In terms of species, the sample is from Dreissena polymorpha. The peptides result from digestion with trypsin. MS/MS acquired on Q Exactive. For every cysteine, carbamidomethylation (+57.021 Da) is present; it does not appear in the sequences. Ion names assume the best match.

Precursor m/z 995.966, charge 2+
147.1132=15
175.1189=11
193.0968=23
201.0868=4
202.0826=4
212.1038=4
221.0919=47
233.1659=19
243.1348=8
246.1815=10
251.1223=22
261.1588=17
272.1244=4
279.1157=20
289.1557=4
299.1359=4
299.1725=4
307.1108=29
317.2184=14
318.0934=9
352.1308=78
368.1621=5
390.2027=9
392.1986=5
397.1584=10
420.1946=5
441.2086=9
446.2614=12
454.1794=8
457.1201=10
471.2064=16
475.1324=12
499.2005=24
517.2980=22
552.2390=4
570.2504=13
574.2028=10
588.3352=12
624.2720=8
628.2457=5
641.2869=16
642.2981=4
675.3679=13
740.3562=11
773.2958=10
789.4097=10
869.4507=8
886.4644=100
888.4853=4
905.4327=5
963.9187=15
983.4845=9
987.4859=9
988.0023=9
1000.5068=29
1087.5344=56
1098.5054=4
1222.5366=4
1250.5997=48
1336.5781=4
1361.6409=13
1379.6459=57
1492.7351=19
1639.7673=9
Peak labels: y1 +K 147.1132, y2 +V 246.1815, y3 +A 317.2184, y4 +E 446.2614, y5 +A 517.2980, y6 +A 588.3352, y7 +S 675.3679, y8 +N 789.4097, y9 +P 886.4644, y10 +N 1000.5068, y11 +S 1087.5344, y12 +Y 1250.5997, y13 +E 1379.6459, y14 +I 1492.7351, b2 +GY 221.0919, b3 +M 352.1308, b4 +F 499.2005, y10-17 983.4845, y13-18 1361.6409, a2 193.0968, a4 471.2064, internal-AE 201.0868, internal-SN 202.0826, internal-NP 212.1038, internal-FI-28 233.1659, internal-IE 243.1348, internal-MF-28 251.1223, internal-FI 261.1588, internal-AAE 272.1244, internal-MF 279.1157, internal-SNP 299.1359, internal-FIE 390.2027, internal-MFI 392.1986, internal-PNSAA 441.2086, internal-PNSAAE 570.2504
Proposed peptides:
1. GYMFIEYSNPNSAAEAVK - 99%
Explained intensity: 76%; Bond coverage: 16 of 17; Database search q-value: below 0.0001; Source protein: Eukaryotic translation initiation factor 3 subunit B (DPMN_035275, A0A9D4M701); Location: 113-130; Precursor neutral mass: 1989.917 Da; Order not fixed by the main ion series: G1-Y2